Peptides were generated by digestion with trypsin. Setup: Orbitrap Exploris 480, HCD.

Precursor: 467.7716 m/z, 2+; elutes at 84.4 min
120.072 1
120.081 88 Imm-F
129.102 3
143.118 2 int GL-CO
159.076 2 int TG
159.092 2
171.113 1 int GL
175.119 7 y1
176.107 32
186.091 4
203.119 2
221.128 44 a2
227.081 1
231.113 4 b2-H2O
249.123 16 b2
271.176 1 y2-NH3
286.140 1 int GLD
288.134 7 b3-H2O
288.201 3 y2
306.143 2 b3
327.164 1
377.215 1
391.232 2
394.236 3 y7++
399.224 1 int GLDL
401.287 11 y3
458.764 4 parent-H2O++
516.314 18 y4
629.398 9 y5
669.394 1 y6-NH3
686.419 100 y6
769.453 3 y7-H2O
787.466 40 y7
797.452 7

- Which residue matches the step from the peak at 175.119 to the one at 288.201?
  The gap equals 113.082 and corresponds to leucine or isoleucine (L/I), which has a residue mass of 113.084.

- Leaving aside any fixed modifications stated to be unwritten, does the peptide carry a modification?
  No, none to report.

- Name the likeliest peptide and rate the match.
    FTGLDLLR: 0.99

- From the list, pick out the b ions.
  b2 and b3.